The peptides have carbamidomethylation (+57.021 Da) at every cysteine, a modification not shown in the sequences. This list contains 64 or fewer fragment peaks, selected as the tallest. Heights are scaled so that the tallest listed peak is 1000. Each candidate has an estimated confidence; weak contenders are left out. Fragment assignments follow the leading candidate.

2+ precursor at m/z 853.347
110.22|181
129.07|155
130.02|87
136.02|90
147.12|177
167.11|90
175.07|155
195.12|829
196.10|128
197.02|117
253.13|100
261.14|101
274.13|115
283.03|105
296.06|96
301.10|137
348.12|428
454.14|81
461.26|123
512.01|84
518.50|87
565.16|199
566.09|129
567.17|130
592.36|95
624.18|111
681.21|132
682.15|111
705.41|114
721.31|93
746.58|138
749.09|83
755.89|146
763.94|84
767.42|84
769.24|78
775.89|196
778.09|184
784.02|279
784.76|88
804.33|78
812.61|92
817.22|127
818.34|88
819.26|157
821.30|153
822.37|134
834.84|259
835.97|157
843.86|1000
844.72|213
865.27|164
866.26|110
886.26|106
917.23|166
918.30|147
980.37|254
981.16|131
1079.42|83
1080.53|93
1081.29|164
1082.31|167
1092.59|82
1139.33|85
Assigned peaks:
p-H2O(2+)	843.86
y3	348.12
y9	980.37
y1	147.12
y8	865.27
y1-H2O	129.07
b4-H2O	301.10
y4	461.26
y8 isotope	866.26
y2	261.14
y5	592.36
y6	721.31
imm(Y)	136.02
Best candidate: GSSSEDYDSGEMISNK
Estimated probability: 99%
PTMs: none | Explained intensity: 29% | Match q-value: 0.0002 | Measured neutral mass: 1704.679 Da | Order taken from the database: G1-Y7, S9-G10

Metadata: Species in the dataset: Drosophila melanogaster and Homo sapiens. The digesting enzyme was trypsin. Instrument for these spectra: Orbitrap Fusion. Expect fragment mass errors of up to 0.5 m/z.